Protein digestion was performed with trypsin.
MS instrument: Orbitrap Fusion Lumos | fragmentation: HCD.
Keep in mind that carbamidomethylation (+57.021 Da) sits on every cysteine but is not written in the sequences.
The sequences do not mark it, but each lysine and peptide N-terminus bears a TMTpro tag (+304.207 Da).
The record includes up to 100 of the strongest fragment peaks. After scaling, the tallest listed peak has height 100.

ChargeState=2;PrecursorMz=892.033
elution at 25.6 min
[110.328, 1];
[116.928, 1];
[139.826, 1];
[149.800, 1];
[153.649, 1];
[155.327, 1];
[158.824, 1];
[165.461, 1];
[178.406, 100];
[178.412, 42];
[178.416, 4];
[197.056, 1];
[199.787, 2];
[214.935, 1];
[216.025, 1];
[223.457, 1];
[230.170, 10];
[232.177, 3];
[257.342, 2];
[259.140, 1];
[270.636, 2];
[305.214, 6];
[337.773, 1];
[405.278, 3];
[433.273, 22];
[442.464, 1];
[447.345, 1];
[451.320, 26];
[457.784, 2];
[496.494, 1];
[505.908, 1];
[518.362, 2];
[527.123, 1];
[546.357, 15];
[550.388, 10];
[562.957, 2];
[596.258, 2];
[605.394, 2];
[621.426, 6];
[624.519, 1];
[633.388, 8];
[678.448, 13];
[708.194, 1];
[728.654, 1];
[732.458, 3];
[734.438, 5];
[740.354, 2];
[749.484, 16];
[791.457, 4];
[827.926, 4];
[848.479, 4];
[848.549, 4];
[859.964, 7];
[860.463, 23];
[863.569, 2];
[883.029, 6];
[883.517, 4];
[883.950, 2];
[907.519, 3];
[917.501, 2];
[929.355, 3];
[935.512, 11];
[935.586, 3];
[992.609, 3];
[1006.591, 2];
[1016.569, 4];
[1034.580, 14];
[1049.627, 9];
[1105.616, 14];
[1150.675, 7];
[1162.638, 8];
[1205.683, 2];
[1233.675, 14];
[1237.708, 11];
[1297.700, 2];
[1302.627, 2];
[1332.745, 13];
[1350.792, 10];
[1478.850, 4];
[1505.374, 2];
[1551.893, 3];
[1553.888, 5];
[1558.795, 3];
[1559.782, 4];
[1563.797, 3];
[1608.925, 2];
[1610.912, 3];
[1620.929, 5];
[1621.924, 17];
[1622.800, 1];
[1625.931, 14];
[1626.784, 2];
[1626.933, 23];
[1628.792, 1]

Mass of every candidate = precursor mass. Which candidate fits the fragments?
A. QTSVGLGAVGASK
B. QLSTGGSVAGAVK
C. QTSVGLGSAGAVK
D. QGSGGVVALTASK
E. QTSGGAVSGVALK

B, QLSTGGSVAGAVK. Compare the matched b and y ions: 4 for A, 24 for B, 12 for C, 4 for D and 4 for E.

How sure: 99%
Labelled peaks: intact tag (305.21); a1 (405.28); b1 (433.27); y1 (451.32); a2 (518.36); b2 (546.36); y2 (550.39); a3 (605.39); y3 (621.43); b3 (633.39); y4 (678.45); y5-NH3 (732.46); b4 (734.44); y5 (749.48); b5 (791.46); b6 (848.48); y6 (848.55); p-H2O++ (883.03); p-NH3++ (883.52); a7 (907.52); b7-H2O (917.50); b7 (935.51); y7 (935.59); y8 (992.61); a8 (1006.59); b8-H2O (1016.57); b8 (1034.58); y9 (1049.63); b9 (1105.62); y10 (1150.68); b10 (1162.64); a11 (1205.68); b11 (1233.68); y11 (1237.71); b12 (1332.75); y12 (1350.79)